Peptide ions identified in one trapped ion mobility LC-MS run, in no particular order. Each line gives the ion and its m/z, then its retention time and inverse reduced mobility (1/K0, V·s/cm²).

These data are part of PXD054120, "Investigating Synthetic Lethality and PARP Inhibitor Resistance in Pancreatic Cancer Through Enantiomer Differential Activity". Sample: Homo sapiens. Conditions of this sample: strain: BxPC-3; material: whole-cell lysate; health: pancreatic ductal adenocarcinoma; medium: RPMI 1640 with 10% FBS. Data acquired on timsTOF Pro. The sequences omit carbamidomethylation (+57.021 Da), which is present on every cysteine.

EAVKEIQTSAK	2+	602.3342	13.7	0.935
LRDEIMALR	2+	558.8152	26.8	0.903
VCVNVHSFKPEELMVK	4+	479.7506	33.4	0.824
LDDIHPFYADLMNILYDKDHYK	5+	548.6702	50.8	0.863
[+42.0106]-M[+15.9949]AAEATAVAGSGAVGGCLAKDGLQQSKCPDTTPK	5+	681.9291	28.1	0.999
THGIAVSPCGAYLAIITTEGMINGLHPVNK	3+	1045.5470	53.0	1.265
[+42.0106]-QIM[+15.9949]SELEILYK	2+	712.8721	36.8	0.998
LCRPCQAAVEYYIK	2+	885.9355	29.3	1.129